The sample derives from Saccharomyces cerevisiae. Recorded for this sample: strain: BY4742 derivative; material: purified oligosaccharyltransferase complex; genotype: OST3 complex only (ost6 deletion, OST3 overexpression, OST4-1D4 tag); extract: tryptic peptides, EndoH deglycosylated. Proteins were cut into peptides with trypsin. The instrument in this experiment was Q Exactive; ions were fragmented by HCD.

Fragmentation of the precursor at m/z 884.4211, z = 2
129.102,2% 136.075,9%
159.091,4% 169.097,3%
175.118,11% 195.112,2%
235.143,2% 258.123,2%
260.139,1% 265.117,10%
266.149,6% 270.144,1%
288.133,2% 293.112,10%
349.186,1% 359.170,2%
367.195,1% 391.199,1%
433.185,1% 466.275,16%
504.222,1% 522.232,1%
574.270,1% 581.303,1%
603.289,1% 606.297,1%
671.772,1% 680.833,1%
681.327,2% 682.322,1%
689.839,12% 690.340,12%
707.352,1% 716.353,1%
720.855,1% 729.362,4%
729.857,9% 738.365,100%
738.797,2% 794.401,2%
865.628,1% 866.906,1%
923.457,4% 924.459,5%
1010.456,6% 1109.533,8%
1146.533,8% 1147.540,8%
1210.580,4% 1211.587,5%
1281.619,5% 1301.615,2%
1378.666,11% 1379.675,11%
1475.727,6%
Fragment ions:
136.075  imm Y
159.091  imm W
169.097  int PA
175.118  y1
195.112  int PP
260.139  int TW-CO
265.117  a2
266.149  int PPA
270.144  int PAT
288.133  int TW
293.112  b2
359.170  int ATW
367.195  int PPAT
466.275  y3
581.303  y4
680.833  y11-H2O^2
681.327  y11-NH3^2
682.322  int PPATWE
689.839  y11^2
690.340  y11^2+i
729.362  y12-H2O^2
729.857  y12-NH3^2
738.365  y12^2
923.457  y7
924.459  y7+i
1109.533  y8
1210.580  y9
1211.587  y9+i
1281.619  y10
1378.666  y11
1379.675  y11+i
1475.727  y12
Putative IDs:
1) YEPPATWENVDYKR, probability 0.99
Modified residues: none | Theoretical neutral mass: 1766.8264 Da | Error: +0.7 ppm | Intensity explained: 85% | Backbone bonds with an ion: 9 of 13 | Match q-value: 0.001 | From protein: Dolichyl-diphosphooligosaccharide--protein glycosyltransferase subunit 1 (OST1, P41543) | Species: Saccharomyces cerevisiae | Order taken from the database: Y1-E2, E8-V10, Y12-K13